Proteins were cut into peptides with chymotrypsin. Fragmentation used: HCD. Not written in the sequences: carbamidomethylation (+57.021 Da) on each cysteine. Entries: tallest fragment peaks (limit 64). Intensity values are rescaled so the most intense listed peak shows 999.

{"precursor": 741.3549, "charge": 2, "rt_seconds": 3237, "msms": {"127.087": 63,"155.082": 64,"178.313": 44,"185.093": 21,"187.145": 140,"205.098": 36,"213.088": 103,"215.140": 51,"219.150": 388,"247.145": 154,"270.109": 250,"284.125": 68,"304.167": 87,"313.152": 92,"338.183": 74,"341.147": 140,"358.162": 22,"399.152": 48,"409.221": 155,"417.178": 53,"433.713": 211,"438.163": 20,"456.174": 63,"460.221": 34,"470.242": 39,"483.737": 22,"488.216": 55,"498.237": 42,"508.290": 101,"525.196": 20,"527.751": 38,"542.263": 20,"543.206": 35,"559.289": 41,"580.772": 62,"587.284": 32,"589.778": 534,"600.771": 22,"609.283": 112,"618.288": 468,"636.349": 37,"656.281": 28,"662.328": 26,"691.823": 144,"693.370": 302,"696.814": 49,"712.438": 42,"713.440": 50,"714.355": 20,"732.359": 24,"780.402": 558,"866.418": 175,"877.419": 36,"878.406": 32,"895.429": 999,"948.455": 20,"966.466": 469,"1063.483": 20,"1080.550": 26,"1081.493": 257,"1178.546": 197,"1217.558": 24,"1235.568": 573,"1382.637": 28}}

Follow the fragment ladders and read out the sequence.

The neutral mass of the precursor (m/z 741.3549, 2+) is 1480.695 Da.

y ions read from the C-terminal end; the starting point is water plus a proton (19.018):
y2 338.183: +319.165 = a gap that may be R + Y (this step gives no order)
y3 409.221: +71.038 = A
y4 508.290: +99.069 = V
y5 636.349: +128.059 = Q
y6 693.370: +57.021 = G
y7 780.402: +87.032 = S
y8 895.429: +115.027 = perhaps D
y9 966.466: +71.037 = A
y10 1081.493: +115.027 = D
y11 1178.546: +97.053 = P
y12 1235.568: +57.022 = G
y13 1382.637: +147.069 = F
MH+ minus the last y ion: 99.07 = V

The b ions, taken from the N-terminus, build up from a proton (1.007):
b2 247.145: +246.138 = a gap that may be F + V (this step gives no order)
b3 304.167: +57.022 = G
b(n) 587.284: +283.117 = a gap that may be P + W (this step gives no order)

Combined: VFGPDA<115.027>SGQVA<319.165>. These steps give only the mass of each gap.

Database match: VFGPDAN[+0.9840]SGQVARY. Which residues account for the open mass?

115.027 = N[+0.9840] (calculated 115.027)
319.165 = RY (calculated 319.164)
Calculated mass 1480.695 Da; observed 1480.695 Da.

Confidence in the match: high
Annotation:
127.087  int. GP-CO
155.082  int. GP
185.093  int. PD-CO
205.098  int. FG
213.088  int. PD
219.150  a2
247.145  b2
270.109  int. GPD
284.125  int. PDA
304.167  b3
338.183  y2
341.147  int. GPDA
399.152  int. PDAN[+0.9840]
409.221  y3
417.178  int. FGPD
483.737  y9++
498.237  b5-H2O
508.290  y4
543.206  int. PDAN[+0.9840]SG
559.289  a6
580.772  y11-H2O++
587.284  b6
589.778  y11++
609.283  y12-H2O++
618.288  y12++
636.349  y5
691.823  y13++
693.370  y6
732.359  precursor-H2O++
780.402  y7
877.419  y8-H2O
878.406  y8-NH3
895.429  y8
948.455  y9-H2O
966.466  y9
1063.483  y10-H2O
1081.493  y10
1178.546  y11
1217.558  y12-H2O
1235.568  y12
1382.637  y13